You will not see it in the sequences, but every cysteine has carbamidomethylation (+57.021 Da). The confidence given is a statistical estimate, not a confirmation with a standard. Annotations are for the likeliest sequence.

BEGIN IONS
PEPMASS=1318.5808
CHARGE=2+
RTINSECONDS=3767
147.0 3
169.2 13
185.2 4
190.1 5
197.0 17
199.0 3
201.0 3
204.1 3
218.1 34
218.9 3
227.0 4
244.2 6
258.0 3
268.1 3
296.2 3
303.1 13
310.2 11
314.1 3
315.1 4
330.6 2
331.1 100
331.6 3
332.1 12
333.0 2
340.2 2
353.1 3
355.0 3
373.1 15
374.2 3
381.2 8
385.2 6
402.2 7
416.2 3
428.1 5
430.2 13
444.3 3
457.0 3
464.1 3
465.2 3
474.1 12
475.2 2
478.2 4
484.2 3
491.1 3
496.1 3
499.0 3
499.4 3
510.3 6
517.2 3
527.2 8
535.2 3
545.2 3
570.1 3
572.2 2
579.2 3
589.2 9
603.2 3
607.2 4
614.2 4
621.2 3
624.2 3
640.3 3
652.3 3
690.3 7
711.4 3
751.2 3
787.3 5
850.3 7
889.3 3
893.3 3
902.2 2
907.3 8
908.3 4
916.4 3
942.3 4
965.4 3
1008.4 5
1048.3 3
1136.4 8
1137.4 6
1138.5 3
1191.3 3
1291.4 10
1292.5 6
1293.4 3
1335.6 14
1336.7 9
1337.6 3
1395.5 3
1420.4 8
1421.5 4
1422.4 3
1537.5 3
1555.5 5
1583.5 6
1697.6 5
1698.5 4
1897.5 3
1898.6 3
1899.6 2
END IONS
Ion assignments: {"b3+": 331.1, "b2+": 218.1, "y3+": 373.1, "a3+": 303.1, "b4+": 430.2, "y4+": 474.1, "y12+": 1291.4, "y5+": 589.2, "b5+": 527.2, "y13+": 1420.4, "y8+": 907.3, "y7+": 850.3, "a4+": 402.2, "y6+": 690.3, "y14+": 1583.5, "y12+ isotope": 1292.5, "y9+": 1008.4, "y15+": 1697.6, "a2+": 190.1, "y8+ isotope": 908.3, "y15+ isotope": 1698.5, "y13+ isotope": 1421.5, "y3+ isotope": 374.2, "y2-H2O+": 258.0, "a7+": 711.4, "y8-H2O+": 889.3, "y10-NH3+": 1048.3, "y1+": 147.0, "y5-NH3+": 572.2, "y4+ isotope": 475.2}
Top candidate: CGLVPVLAENYEN(-17.03)EGTGCTDTPEK (prob. 0.65)
Neutral mass: 2635.147 Da

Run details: enzyme=trypsin. Fragmentation: HCD. Fragment tolerance: 0.5 m/z.